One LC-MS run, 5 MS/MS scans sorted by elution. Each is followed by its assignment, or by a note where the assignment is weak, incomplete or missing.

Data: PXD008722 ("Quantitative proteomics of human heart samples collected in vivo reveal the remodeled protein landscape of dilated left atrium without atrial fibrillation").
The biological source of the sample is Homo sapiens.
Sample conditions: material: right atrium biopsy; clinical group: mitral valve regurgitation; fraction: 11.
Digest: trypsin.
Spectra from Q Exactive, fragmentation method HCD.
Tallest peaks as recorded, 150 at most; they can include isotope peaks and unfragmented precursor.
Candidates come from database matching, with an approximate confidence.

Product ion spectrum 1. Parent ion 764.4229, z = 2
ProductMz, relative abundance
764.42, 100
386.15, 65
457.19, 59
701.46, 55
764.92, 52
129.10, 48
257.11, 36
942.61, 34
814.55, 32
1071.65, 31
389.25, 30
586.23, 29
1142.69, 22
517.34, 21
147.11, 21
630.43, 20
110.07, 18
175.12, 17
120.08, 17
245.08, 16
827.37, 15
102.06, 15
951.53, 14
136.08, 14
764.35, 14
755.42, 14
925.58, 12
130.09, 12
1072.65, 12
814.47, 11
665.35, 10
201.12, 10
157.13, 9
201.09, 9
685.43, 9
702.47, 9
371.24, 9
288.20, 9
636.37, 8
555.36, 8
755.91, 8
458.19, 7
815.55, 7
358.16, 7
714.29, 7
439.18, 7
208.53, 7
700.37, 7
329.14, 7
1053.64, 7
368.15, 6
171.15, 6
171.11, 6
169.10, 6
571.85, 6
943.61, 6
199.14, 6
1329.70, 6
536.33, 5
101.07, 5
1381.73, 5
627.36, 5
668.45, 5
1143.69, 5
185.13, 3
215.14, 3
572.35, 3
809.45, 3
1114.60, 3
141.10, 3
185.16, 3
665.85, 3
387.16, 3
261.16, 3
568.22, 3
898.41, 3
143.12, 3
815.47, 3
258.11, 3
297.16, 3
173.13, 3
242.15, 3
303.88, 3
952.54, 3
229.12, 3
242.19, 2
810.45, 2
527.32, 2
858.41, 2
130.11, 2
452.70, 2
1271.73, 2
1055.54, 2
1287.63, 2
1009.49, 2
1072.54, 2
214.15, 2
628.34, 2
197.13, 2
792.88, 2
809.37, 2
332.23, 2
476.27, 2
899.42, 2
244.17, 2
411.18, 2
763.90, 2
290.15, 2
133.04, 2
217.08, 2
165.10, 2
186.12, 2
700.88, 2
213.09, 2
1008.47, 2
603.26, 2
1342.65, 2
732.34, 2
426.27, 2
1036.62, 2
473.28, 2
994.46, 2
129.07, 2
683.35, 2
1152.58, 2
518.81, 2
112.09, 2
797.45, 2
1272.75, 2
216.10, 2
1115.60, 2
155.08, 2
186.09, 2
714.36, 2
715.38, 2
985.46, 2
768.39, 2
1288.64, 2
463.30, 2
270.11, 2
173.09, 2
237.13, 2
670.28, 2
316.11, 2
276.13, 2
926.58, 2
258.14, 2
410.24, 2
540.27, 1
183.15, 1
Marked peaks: y1 147.11, y3 332.23, y4 389.25, y5 517.34, y6 630.43, y7 701.46, y8 814.55, y9 942.61, y10 1071.65, y10²⁺ 536.33, y11 1142.69, y11²⁺ 571.85, y12 1271.73, y12²⁺ 636.37, b2 257.11, b3 386.15, b4 457.19, b5 586.23, b6 714.29, b7 827.37, b8 898.41, b13 1381.73, y1-H2O 129.10, y1-NH3 130.09, y4-H2O 371.24, y9-NH3 925.58, y9-NH3²⁺ 463.30, y10-H2O 1053.64, y10-H2O²⁺ 527.32, y12-H2O²⁺ 627.36, b3-H2O 368.15, b4-H2O 439.18, b5-H2O 568.22, b7-H2O 809.37, b9-NH3 994.46, a2 229.12, a3 358.16, p-H2O²⁺ 755.42, p-NH3²⁺ 755.91, p²⁺ 764.42, int(LA-CO) 157.13, int(EA-CO) 173.09, int(LA) 185.13, int(KG) 186.12, int(EA) 201.09, int(QL-CO) 214.15, int(DE-CO) 217.08, int(QL) 242.15, int(LK) 242.19, int(DE) 245.08, int(EQ) 258.11, int(DEA) 316.11, int(AEQ) 329.14, int(QLAL) 426.27, imm(Q) 101.07, imm(E) 102.06, y1-H2O iso1 130.11, b3 iso1 387.16, b4 iso1 458.19, y11²⁺ iso1 572.35, y7 iso1 702.47, p²⁺ iso1 764.92, y8 iso1 815.55, b8 iso1 899.42, y9-NH3 iso1 926.58, y9 iso1 943.61, y10 iso1 1072.65, y11 iso1 1143.69
Proposed peptide: [Formyl]-LDEAEQLALKGGKK
Confidence: 0.45
Lower-ranked matches: [Formyl]-LDEAEQIALKGGKK, probability 0.45
The I/L forms fit the peaks equally well.

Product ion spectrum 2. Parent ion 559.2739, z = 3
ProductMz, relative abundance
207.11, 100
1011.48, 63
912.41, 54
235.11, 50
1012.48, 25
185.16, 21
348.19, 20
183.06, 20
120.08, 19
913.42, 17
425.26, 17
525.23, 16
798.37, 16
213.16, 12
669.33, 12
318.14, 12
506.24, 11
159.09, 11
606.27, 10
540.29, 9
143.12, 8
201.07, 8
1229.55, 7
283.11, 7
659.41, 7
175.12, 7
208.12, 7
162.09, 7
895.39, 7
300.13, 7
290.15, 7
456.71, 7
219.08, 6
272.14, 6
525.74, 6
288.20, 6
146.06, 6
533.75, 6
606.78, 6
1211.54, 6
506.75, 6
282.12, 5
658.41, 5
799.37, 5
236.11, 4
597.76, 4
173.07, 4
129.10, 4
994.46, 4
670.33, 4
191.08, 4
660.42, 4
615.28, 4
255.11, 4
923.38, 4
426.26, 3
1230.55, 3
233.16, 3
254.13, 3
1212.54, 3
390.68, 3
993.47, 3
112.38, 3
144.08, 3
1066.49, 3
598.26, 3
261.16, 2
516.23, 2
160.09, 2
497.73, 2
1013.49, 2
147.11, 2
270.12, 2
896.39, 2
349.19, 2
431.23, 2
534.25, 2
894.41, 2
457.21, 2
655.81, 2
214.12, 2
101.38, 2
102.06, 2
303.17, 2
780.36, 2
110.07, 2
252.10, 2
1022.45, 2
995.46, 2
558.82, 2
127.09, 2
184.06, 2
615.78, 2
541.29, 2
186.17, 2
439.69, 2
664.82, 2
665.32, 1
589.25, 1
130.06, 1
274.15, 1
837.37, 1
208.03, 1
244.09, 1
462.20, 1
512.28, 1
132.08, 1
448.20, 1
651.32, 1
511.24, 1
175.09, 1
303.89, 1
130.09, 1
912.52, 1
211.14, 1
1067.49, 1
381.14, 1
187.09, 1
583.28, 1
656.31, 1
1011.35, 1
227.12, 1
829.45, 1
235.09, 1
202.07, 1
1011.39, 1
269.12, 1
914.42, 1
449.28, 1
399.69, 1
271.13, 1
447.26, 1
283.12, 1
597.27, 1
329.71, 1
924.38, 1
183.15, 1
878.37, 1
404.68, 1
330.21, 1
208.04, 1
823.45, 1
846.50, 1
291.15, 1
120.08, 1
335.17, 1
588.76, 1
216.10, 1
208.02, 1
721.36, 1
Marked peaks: y1 175.12, y2 288.20, y3 425.26, y4 540.29, y5 669.33, y5²⁺ 335.17, y6 798.37, y6²⁺ 399.69, y7 912.41, y7²⁺ 456.71, y8 1011.48, y8²⁺ 506.24, y9 1229.55, y9²⁺ 615.28, y10²⁺ 664.82, y11²⁺ 721.36, b2 235.11, b3 348.19, b4 447.26, y5-H2O 651.32, y6-H2O 780.36, y6-H2O²⁺ 390.68, y7-H2O 894.41, y7-NH3 895.39, y7-NH3²⁺ 448.20, y8-H2O 993.47, y8-NH3 994.46, y8-NH3²⁺ 497.73, y9-H2O 1211.54, y9-H2O²⁺ 606.27, y10-H2O²⁺ 655.81, a2 207.11, int(LV-CO) 185.16, int(LV) 213.16, int(VN) 214.12, int(NE-CO) 216.10, int(FL-CO) 233.16, int(NE) 244.09, int(FL) 261.16, int(VW[Dioxidation]-CO) 290.15, int(VW[Dioxidation]) 318.14, int(LVW[Dioxidation]) 431.23, imm(E) 102.06, imm(H) 110.07, imm(F) 120.08, imm(W) 159.09, imm(W) iso1 160.09, int(LV-CO) iso1 186.17, b2 iso1 236.11, int(VW[Dioxidation]-CO) iso1 291.15, b3 iso1 349.19, y3 iso1 426.26, y7²⁺ iso1 457.21, y8²⁺ iso1 506.75, y4 iso1 541.29, y9-H2O²⁺ iso1 606.78, y9²⁺ iso1 615.78, y10-H2O²⁺ iso1 656.31, y10²⁺ iso1 665.32, y5 iso1 670.33, y6 iso1 799.37, y7-NH3 iso1 896.39, y7 iso1 913.42, y7 iso2 914.42, y8-NH3 iso1 995.46, y8 iso1 1012.48, y8 iso2 1013.49, y9-H2O iso1 1212.54, y9 iso1 1230.55
Proposed peptide: SFLVW[Dioxidation]VNEEDHLR
Confidence: 0.90

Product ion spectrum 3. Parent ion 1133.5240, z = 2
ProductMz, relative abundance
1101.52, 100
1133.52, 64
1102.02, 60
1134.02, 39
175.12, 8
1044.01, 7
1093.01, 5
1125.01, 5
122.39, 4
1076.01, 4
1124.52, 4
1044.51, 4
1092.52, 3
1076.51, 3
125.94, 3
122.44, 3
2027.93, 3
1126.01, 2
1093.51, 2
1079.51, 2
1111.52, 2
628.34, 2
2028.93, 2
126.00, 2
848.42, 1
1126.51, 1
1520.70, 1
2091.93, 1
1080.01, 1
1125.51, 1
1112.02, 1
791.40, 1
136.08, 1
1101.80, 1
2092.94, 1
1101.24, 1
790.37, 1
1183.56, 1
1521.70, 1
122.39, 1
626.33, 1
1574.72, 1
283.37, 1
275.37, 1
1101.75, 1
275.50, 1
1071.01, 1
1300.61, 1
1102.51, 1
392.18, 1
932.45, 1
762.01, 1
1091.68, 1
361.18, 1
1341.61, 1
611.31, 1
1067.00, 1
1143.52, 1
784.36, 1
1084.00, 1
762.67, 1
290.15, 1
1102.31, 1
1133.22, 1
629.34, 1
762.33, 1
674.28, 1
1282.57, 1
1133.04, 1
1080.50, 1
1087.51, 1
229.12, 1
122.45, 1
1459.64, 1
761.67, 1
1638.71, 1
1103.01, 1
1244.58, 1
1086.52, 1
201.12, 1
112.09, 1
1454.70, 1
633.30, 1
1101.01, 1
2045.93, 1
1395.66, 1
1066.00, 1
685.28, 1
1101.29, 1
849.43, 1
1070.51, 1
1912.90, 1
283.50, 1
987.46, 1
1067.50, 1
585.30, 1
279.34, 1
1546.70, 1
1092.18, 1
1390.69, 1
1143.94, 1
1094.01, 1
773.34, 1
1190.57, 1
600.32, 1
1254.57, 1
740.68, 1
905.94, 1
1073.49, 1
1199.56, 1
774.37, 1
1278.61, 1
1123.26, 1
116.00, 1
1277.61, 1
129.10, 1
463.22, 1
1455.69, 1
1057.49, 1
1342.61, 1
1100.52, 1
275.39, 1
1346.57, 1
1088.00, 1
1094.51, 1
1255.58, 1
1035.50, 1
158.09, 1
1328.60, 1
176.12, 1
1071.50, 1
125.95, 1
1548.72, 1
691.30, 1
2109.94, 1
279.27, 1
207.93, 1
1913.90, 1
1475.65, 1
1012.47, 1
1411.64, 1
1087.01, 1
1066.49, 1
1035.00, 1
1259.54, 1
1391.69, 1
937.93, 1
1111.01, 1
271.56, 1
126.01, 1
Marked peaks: y1 175.12, y2 290.15, y3 361.18, y6 628.34, y7 791.40, y12 1254.57, y13 1341.61, y14 1454.70, b9 1012.47, b13 1328.60, b14 1475.65, b15 1638.71, b20 2091.93, y1-NH3 158.09, y6-NH3 611.31, y7-NH3 774.37, y13-CH4SO 1277.61, y14-CH4SO 1390.69, b14-CH4SO 1411.64, b15-CH4SO 1574.72, b19-CH4SO 1912.90, b20-CH4SO 2027.93, a13 1300.61, p-CH4SO²⁺ 1101.52, p-H2O²⁺ 1124.52, p²⁺ 1133.52, imm(R-NH3) 112.09, imm(Y) 136.08, y1 iso1 176.12, y6 iso1 629.34, p-CH4SO²⁺ iso1 1102.02, p-H2O²⁺ iso1 1125.01, p-H2O²⁺ iso2 1125.51, p-H2O²⁺ iso3 1126.01, p²⁺ iso1 1134.02, y12 iso1 1255.58, y13-CH4SO iso1 1278.61, y13 iso1 1342.61, y14-CH4SO iso1 1391.69, b19-CH4SO iso1 1913.90, b20-CH4SO iso1 2028.93, b20 iso1 2092.94
Proposed peptide: DLYANNVLSGGTTM[Oxidation]YPGIADR, carrying a sodium ion in place of a proton (+21.982 Da) at an undetermined site
Confidence: 0.40
Lower-ranked matches: something unlisted, probability 0.60

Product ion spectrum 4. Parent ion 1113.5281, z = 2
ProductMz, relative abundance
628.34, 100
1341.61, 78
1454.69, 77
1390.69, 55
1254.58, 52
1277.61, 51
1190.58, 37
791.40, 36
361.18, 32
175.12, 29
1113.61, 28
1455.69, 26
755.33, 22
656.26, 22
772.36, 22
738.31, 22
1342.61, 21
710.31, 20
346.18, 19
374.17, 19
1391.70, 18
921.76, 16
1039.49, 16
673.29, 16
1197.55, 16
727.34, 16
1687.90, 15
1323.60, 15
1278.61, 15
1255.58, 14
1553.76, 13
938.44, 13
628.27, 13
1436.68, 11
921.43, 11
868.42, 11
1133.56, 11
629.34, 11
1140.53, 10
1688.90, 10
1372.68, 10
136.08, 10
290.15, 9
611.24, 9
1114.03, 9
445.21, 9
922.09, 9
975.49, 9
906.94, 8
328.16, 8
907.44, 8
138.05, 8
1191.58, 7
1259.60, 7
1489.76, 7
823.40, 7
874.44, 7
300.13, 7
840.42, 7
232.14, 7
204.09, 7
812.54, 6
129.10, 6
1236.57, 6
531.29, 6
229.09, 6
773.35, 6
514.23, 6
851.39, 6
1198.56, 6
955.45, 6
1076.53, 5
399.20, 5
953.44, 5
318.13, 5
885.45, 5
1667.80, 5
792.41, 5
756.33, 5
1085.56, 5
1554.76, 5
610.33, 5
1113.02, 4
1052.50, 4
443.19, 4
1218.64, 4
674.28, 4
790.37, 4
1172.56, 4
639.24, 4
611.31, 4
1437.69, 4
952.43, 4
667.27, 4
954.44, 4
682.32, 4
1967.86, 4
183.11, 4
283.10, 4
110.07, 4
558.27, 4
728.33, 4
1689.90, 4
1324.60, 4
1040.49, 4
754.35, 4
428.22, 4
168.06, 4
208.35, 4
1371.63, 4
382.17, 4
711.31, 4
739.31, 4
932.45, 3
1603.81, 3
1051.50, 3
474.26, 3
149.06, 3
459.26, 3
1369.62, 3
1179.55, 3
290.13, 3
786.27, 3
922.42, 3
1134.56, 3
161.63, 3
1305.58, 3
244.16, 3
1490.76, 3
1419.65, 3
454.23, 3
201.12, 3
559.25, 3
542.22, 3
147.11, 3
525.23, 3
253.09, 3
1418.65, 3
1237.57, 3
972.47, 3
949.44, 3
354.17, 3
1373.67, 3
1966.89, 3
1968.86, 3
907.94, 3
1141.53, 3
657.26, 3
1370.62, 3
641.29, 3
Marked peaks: y1 175.12, y2 290.15, y3 361.18, y4 474.26, y5 531.29, y6 628.34, y7 791.40, y8 938.44, y9 1039.49, y10 1140.53, y11 1197.55, y12 1254.58, y13 1341.61, y14 1454.69, y15 1553.76, y16 1667.80, b3 374.17, b4 445.21, b5 559.25, b6 673.29, b7 772.36, b8 885.45, b9 972.47, y6-H2O 610.33, y6-NH3 611.31, y8-CH4SO 874.44, y9-CH4SO 975.49, y10-CH4SO 1076.53, y11-CH4SO 1133.56, y11-H2O 1179.55, y12-CH4SO 1190.58, y12-H2O 1236.57, y13-CH4SO 1277.61, y13-H2O 1323.60, y14-CH4SO 1390.69, y14-H2O 1436.68, y15-CH4SO 1489.76, y16-CH4SO 1603.81, b5-NH3 542.22, b6-NH3 656.26, b7-H2O 754.35, b7-NH3 755.33, b8-NH3 868.42, b9-NH3 955.45, a2 183.11, a3 346.18, int(LS) 201.12, int(NN) 229.09, int(ANN) 300.13, int(NNV) 328.16, int(ANNV) 399.20, int(PGIAD) 454.23, imm(Y) 136.08, y6 iso1 629.34, b6-NH3 iso1 657.26, b7-NH3 iso1 756.33, y7 iso1 792.41, y9 iso1 1040.49, y11-CH4SO iso1 1134.56, y10 iso1 1141.53, y12-CH4SO iso1 1191.58, y11 iso1 1198.56, y12-H2O iso1 1237.57, y12 iso1 1255.58, y13-CH4SO iso1 1278.61, y13-H2O iso1 1324.60, y13 iso1 1342.61, y14-CH4SO iso1 1391.70, y14-H2O iso1 1437.69, y14 iso1 1455.69, y15-CH4SO iso1 1490.76, y15 iso1 1554.76
Proposed peptide: D[Dehydrated]LYANNVLSGGTTM[Oxidation]YPGIADR
Confidence: 0.85
Lower-ranked matches: something unlisted, probability 0.15

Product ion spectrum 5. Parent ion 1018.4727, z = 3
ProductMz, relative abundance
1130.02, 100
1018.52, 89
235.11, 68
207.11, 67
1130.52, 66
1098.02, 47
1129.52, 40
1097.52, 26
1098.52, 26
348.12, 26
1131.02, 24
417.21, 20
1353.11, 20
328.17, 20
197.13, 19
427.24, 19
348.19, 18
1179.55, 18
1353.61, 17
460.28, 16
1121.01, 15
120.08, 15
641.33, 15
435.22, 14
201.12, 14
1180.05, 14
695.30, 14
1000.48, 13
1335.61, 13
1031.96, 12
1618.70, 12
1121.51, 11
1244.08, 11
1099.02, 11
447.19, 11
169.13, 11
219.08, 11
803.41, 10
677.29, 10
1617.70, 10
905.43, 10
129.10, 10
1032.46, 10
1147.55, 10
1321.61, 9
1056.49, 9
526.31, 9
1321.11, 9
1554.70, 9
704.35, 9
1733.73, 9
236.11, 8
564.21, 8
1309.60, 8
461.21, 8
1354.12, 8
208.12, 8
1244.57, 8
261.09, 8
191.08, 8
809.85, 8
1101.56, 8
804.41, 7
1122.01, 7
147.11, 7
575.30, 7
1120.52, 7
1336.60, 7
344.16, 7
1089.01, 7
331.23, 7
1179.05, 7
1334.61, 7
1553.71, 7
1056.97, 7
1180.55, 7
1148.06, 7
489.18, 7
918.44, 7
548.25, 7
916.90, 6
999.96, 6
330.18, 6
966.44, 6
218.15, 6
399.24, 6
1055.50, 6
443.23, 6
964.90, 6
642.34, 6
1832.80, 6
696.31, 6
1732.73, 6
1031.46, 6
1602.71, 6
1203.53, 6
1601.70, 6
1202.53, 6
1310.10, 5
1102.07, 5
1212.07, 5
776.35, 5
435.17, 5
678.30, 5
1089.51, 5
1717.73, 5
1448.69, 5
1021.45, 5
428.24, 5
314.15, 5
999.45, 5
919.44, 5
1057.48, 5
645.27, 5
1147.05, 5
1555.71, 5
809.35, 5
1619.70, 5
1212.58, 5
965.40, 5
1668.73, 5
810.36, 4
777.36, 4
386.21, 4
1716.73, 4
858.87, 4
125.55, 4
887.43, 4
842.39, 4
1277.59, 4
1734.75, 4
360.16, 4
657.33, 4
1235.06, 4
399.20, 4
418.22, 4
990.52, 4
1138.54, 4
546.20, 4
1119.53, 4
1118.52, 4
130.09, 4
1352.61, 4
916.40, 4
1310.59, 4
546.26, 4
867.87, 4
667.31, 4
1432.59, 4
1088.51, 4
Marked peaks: y1 147.11, y2 218.15, y3 331.23, y4 460.28, y5 575.30, y6 704.35, y7 803.41, y8 918.44, y9 1055.50, y10 1202.53, y12 1432.59, y14 1617.70, y14²⁺ 809.35, y15 1732.73, y16²⁺ 916.40, y18²⁺ 1031.46, y20²⁺ 1129.52, y21²⁺ 1179.05, y24²⁺ 1352.61, b2 235.11, b3 348.19, b4 435.22, b6 695.30, y1-H2O 129.10, y1-NH3 130.09, y2-NH3 201.12, y6-NH3²⁺ 344.16, y10-CH4SO 1138.54, y14-CH4SO 1553.71, y14-CH4SO²⁺ 777.36, y15-CH4SO 1668.73, y18-CH4SO²⁺ 999.45, y20-CH4SO²⁺ 1097.52, y20-H2O²⁺ 1120.52, y20-NH3²⁺ 1121.01, y21-CH4SO²⁺ 1147.05, y22-NH3²⁺ 1235.06, b3-H2O 330.18, b4-H2O 417.21, b5-H2O 548.25, b6-H2O 677.29, a2 207.11, a6 667.31, int(PVM) 328.17, int(SME) 348.12, int(MEV) 360.16, int(VPVM) 427.24, int(SMEV) 447.19, int(ISME) 461.21, int(PVMVV) 526.31, int(PVMVVN[Deamidated]) 641.33, imm(F) 120.08, a2 iso1 208.12, b2 iso1 236.11, b4-H2O iso1 418.22, int(VPVM) iso1 428.24, int(PVMVVN[Deamidated]) iso1 642.34, b6-H2O iso1 678.30, b6 iso1 696.31, y7 iso1 804.41, y14²⁺ iso1 809.85, y14²⁺ iso2 810.36, y16²⁺ iso1 916.90, y8 iso1 919.44, y18-CH4SO²⁺ iso1 999.96, y18²⁺ iso1 1031.96, y18²⁺ iso2 1032.46, y9 iso1 1056.49, y20-CH4SO²⁺ iso1 1098.02, y20-CH4SO²⁺ iso2 1098.52, y20-CH4SO²⁺ iso3 1099.02, y20-NH3²⁺ iso1 1121.51, y20-NH3²⁺ iso2 1122.01, y20²⁺ iso1 1130.02, y20²⁺ iso2 1130.52, y20²⁺ iso3 1131.02, y21-CH4SO²⁺ iso1 1147.55, y21-CH4SO²⁺ iso2 1148.06, y21²⁺ iso1 1179.55, y21²⁺ iso2 1180.05, y21²⁺ iso3 1180.55, y10 iso1 1203.53, y24²⁺ iso1 1353.11, y24²⁺ iso2 1353.61, y24²⁺ iso3 1354.12, y14-CH4SO iso1 1554.70, y14-CH4SO iso2 1555.71, y14 iso1 1618.70, y14 iso2 1619.70, y15 iso1 1733.73, y15 iso2 1734.75
Proposed peptide: SFISMEVPVMVVN[Deamidated]GKDDM[Oxidation]HDVEDELAK selected as M+2
Confidence: 0.90